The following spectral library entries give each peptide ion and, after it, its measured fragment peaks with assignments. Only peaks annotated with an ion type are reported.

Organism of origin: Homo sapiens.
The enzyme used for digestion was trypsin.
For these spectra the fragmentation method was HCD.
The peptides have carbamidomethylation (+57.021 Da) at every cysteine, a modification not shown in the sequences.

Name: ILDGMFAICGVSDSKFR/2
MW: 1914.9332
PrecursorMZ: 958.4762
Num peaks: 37
104.053 69 Imm-M
120.081 115 Imm-F
175.119 150 y1
199.180 231 a2
227.175 126 b2
286.139 105 internal LDG
304.095 200 internal DGM
322.187 72 y2
336.139 74 internal GMF
342.201 86 b3
399.224 68 b4
417.181 179 internal LDGM
450.283 68 y3
451.165 105 internal DGMF
530.265 121 b5
537.314 407 y4
620.314 39 y11++
693.843 130 y12++
739.372 405 y6
748.368 266 b7
759.363 41 y13++
787.870 207 y14++
788.887 32 b15-H2O++
838.439 73 y7
845.390 125 y15++
845.892 184 y15++ iso1
861.458 40 b8
895.464 436 y8
901.936 36 y16++
949.469 76 p-H2O++
1038.474 85 y9-NH3
1055.493 999 y9
1168.574 517 y10
1239.614 689 y11
1386.683 516 y12
1574.740 119 y14
1689.756 98 y15
Conf.: confident, 99%

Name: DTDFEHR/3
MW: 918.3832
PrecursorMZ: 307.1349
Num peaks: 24
110.072 65 Imm-H
120.081 257 Imm-F
156.593 71 y2++
175.119 229 y1
189.087 415 a2
199.072 111 b2-H2O
212.109 117 y3-H2O++
217.082 190 b2
221.116 31 y3++
235.108 476 internal DF-CO
263.102 91 internal DF
268.794 34 y6+++
294.168 35 y2-H2O
294.649 712 y4++
301.132 115 p-H2O+++
312.178 635 y2
343.157 143 y5-H2O++
352.162 999 y5++
393.680 111 y6-H2O++
402.686 276 y6++
423.211 100 y3-H2O
441.221 645 y3
588.290 280 y4
703.316 84 y5
Conf.: confident, 99%

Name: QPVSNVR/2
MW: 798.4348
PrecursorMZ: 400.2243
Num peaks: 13
158.093 21 y1-NH3
175.119 113 y1
208.107 187 b2-H2O
209.092 235 b2-NH3
274.187 35 y2
336.195 30 y6++
388.229 124 y3
391.219 999 p-H2O++
458.235 19 y4-NH3
475.262 674 y4
508.250 65 b5-H2O
574.330 509 y5
671.382 22 y6
Conf.: confident, 99%

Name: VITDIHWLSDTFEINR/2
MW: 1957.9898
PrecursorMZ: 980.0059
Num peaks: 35
102.055 117 Imm-E
110.072 955 Imm-H
120.081 399 Imm-F
159.093 163 Imm-W
175.119 477 y1
185.165 575 a2
187.144 99 internal IT-CO
197.129 225 internal IT-H2O
201.124 125 internal LS
213.160 661 b2
215.139 154 internal IT
217.082 156 internal TD
223.156 96 internal IH-CO
228.135 103 internal IN
229.119 110 internal DI
251.150 210 internal IH
296.151 207 internal HW-CO
312.156 90 internal ITD-H2O
324.146 317 internal HW
330.165 213 internal ITD
366.177 119 internal DIH
402.246 216 y3
411.225 101 b4-H2O
429.236 531 b4
437.228 173 internal IHW
467.226 144 internal TDIH
679.379 326 b6
709.347 170 y11++
779.404 701 y6
865.456 152 b7
894.428 198 y7
1094.550 939 y9
1263.600 113 y10-NH3
1280.626 999 y10
1417.682 370 y11
Conf.: confident, 99%